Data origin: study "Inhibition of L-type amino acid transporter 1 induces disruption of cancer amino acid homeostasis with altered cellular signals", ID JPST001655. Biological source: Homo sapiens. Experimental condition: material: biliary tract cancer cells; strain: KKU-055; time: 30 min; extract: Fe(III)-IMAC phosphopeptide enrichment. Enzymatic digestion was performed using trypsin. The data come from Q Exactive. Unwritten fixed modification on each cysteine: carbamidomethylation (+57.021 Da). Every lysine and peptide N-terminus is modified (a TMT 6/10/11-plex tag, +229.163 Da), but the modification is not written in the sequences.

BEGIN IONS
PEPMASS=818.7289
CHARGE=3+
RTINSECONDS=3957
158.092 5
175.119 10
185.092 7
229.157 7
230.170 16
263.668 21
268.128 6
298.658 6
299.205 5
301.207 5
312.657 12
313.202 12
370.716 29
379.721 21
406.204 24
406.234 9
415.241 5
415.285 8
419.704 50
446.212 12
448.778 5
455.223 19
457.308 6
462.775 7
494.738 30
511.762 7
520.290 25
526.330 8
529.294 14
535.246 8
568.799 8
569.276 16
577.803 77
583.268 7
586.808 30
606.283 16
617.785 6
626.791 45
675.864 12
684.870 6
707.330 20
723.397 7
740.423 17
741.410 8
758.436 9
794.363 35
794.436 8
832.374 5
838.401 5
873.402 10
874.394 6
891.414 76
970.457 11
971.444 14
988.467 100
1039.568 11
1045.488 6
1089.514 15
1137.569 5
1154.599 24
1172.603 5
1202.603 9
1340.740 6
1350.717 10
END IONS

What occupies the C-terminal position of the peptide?
R, arginine.

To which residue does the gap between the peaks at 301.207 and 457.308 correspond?
The observed gap, 156.101, agrees with the residue mass of arginine (R), 156.101.

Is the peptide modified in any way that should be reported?
Yes. Mods: phosphorylation on S3.

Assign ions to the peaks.
175.119 is y1; 406.204 is y4; 535.246 is y5; 268.128 is y5 2+; 606.283 is y6; 707.330 is y7; 794.363 is y8; 891.414 is y9; 446.212 is y9 2+; 988.467 is y10; 494.738 is y10 2+; 1089.514 is y11; 1202.603 is y12; 301.207 is b1; 457.308 is b2; 229.157 is b2 2+; 312.657 is b3 2+; 838.401 is b5; 419.704 is b5 2+; 455.223 is b6 2+; 511.762 is b7 2+; 569.276 is b8 2+; 626.791 is b9 2+; 158.092 is y1-NH3; 873.402 is y9-H2O; 874.394 is y9-NH3; 970.457 is y10-H2O; 971.444 is y10-NH3; 526.330 is b3-H3PO4; 263.668 is b3-H3PO4 2+; 313.202 is b4-H3PO4 2+; 740.423 is b5-H3PO4; 370.716 is b5-H3PO4 2+; 406.234 is b6-H3PO4 2+; 462.775 is b7-H3PO4 2+; 1039.568 is b8-H3PO4; 520.290 is b8-H3PO4 2+; 1154.599 is b9-H3PO4; 577.803 is b9-H3PO4 2+; 617.785 is b9-H2O 2+; 684.870 is b11-H3PO4 2+; 185.092 is int(PS); 583.268 is int(PPSTAE); 230.170 is tag ion

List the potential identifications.
ARS[Phospho]VDALDDLTPPSTAESGSR
Confidence: very high, 99%

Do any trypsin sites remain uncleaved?
1 left uncut: after R2.

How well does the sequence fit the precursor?
m/z calculated: 818.7285. Resulting error: +0.4 ppm.

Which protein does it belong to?
Lipolysis-stimulated lipoprotein receptor (LSR, Q86X29), residues 491 to 511.